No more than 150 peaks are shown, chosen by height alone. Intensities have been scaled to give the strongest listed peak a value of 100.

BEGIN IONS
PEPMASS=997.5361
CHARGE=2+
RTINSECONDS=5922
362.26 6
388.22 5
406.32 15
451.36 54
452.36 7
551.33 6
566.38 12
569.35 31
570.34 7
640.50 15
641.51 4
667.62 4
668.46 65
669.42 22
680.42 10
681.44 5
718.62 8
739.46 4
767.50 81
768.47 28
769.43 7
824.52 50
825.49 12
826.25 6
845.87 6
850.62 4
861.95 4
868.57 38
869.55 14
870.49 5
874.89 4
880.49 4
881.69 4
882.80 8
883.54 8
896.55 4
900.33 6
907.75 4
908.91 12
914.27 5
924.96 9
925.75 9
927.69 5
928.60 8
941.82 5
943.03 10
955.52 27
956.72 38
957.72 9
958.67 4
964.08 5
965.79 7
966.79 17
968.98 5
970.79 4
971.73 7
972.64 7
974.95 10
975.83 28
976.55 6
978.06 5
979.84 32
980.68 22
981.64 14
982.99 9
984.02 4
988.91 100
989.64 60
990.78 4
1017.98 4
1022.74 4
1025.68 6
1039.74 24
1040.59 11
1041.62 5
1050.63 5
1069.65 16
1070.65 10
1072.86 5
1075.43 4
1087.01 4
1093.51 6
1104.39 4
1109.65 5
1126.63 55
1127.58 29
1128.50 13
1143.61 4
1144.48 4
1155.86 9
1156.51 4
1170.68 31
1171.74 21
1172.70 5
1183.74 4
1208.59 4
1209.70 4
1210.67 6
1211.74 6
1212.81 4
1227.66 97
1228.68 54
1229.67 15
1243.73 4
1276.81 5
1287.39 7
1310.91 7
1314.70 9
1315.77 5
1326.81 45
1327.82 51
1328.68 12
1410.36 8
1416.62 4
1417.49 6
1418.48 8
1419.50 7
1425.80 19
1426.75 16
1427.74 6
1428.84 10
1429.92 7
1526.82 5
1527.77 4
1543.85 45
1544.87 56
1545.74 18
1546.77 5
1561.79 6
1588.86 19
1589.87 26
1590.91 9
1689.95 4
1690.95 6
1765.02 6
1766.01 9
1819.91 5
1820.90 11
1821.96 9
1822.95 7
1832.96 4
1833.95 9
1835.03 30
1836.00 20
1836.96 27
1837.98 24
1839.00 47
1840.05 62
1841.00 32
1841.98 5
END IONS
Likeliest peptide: [+304.2071]-TYVVTGNMGSNDK[+304.2071]
Confidence: near certain, 99%
Elemental formula: C73[13C]14H142N18[15N]4O28S
Mass error: +7.1 ppm
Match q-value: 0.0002
Organism: Homo sapiens
Precursor neutral mass: 1993.058 Da
Order taken from the database: G9-S10
Fragment matches: 988.91: parent-H2O 2+, 1227.66: y9, 767.50: y4 or b4, 668.46: b3, 1126.63: y8, 1228.68: y9 isotope, 451.36: y1, 824.52: y5, 1543.85: b12, 1326.81: y10, 868.57: b5, 569.35: b2, 1170.68: b8, 1127.58: y8 isotope, 955.52: y6, 1039.74: b7, 669.42: b3 isotope, 1171.74: b8 isotope, 1425.80: y11, 1588.86: y12, 1426.75: y11 isotope, 1069.65: y7, 406.32: b1, 640.50: a3, 869.55: b5 isotope, 825.49: y5 isotope, 566.38: y2, 1040.59: b7 isotope, 1428.84: b11, 1070.65: y7 isotope, 680.42: y3, 1314.70: b10, 570.34: b2 isotope, 452.36: y1 isotope, 1429.92: b11 isotope, 551.33: b2-H2O, 1109.65: y8-NH3, 1526.82: b12-NH3, 681.44: y3 isotope, 1315.77: b10 isotope, 739.46: a4, 1527.77: b12-NH3 isotope, 850.62: b5-H2O

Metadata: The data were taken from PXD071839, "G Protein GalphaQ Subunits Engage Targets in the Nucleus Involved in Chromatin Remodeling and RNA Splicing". The sample analysed here came from Homo sapiens. Experimental condition: strain: HEK293A; material: cells; extract: streptavidin pulldown of biotinylated proteins; multiplexed conditions: Galphaq(Q209L)-TurboID, Galphaq(wild type)-TurboID, TurboID-CaaX control. Proteolytic enzyme: trypsin. Acquisition: CID on Orbitrap Fusion. Fragment m/z values are accurate only to about 0.5.